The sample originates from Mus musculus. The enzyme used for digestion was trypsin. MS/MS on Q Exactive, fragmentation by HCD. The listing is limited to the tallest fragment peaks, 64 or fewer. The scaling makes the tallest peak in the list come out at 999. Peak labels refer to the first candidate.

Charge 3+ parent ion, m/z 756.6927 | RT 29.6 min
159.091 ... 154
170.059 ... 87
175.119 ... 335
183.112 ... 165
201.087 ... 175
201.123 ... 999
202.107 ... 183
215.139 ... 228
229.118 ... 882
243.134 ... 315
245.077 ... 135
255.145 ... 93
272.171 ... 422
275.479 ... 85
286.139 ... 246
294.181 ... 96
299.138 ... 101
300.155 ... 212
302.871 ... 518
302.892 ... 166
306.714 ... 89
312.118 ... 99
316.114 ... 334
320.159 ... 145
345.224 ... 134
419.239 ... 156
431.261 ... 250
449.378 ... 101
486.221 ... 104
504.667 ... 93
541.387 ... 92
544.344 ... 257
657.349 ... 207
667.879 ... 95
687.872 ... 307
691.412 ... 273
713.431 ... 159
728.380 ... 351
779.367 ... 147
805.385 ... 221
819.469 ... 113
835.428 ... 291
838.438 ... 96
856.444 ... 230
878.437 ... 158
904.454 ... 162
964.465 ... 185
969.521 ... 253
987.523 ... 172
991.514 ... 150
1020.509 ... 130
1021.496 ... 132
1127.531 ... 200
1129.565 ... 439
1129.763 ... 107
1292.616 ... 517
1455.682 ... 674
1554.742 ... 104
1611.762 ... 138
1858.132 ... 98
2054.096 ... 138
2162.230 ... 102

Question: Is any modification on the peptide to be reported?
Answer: Yes, report carbamidomethylation on C11.

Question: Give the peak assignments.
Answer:
175.119 → y1
201.087 → int EA
201.123 → a2
229.118 → b2
245.077 → int ED
255.145 → y2-17
272.171 → y2
286.139 → int DLG
300.155 → b3
316.114 → int AED
320.159 → int GVY
419.239 → y3
657.349 → y5
728.380 → y6
838.438 → y7-18
856.444 → y7
969.521 → y8
1129.565 → y9
1292.616 → y10
1455.682 → y11
1554.742 → y12

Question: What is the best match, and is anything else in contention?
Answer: VEAEDLGVYYC[+57.0215]LQATHFPR
Estimated probability: 90%
Other possibilities: none